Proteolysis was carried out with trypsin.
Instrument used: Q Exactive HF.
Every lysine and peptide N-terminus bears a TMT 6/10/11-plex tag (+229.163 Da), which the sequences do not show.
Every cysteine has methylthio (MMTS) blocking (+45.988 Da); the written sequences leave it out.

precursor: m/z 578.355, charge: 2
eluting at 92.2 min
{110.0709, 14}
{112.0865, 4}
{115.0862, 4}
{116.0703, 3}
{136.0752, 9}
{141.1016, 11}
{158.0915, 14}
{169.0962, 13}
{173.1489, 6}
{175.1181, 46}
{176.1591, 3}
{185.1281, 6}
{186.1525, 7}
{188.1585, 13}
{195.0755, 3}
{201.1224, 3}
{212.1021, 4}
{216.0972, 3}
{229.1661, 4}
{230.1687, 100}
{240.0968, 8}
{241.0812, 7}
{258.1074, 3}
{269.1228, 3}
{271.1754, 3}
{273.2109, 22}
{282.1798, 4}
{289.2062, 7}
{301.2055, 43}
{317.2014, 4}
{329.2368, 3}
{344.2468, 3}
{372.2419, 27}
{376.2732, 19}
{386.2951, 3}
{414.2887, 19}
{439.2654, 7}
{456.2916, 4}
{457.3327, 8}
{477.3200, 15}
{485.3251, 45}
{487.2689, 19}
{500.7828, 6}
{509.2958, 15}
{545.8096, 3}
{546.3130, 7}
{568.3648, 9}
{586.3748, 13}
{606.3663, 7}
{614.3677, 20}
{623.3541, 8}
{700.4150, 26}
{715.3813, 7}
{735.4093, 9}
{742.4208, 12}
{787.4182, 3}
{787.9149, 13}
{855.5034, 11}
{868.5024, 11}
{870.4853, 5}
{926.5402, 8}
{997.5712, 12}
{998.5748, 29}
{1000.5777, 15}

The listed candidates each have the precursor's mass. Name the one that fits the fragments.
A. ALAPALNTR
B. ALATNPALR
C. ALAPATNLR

B fits best. How many b and y ions match? 6 for A, 10 for B and 7 for C.

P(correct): 0.99
Ions assigned: 112.0865 (Imm-R-NH3), 158.0915 (y1-NH3), 175.1181 (y1), 230.1687 (tag ion), 271.1754 (y2-NH3), 273.2109 (a1), 282.1798 (internal PAL), 301.2055 (b1), 386.2951 (a2), 414.2887 (b2), 439.2654 (y4-NH3), 456.2916 (y4), 457.3327 (a3), 485.3251 (b3), 568.3648 (b4-H2O), 586.3748 (b4), 700.4150 (b5), 742.4208 (y7), 855.5034 (y8), 868.5024 (b7)